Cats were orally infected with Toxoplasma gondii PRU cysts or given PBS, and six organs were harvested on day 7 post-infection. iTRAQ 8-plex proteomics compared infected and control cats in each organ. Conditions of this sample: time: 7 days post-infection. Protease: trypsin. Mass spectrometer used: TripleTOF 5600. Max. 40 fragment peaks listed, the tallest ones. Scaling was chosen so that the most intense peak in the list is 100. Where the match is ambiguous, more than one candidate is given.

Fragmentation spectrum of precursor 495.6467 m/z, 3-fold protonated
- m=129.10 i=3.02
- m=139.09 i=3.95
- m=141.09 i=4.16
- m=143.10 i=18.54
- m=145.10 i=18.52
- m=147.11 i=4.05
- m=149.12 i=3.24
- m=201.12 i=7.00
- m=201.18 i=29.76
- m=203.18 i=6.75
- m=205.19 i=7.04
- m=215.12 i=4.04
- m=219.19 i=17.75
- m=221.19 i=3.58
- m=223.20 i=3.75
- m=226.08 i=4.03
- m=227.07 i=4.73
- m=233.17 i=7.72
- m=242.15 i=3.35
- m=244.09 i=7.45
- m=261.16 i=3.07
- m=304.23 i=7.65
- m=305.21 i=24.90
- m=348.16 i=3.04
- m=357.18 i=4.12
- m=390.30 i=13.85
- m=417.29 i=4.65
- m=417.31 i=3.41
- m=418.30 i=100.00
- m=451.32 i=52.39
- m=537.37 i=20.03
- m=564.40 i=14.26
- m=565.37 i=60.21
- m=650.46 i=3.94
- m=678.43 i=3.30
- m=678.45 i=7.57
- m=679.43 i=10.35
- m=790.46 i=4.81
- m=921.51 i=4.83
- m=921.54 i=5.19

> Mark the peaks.
233.17 [internal FL-CO], 242.15 [internal LQ], 244.09 [internal QD], 261.16 [internal FL], 305.21 [tag ion], 357.18 [internal LQD], 390.30 [a_1], 418.30 [b_1], 451.32 [y_1], 537.37 [a_2], 564.40 [y_2], 565.37 [b_2], 650.46 [a_3], 678.45 [b_3], 679.43 [y_3], 790.46 [y_4-NH3], 921.54 [b_5]

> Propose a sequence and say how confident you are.
1. [iTRAQ8plex]-IFLQDIK[iTRAQ8plex]: confident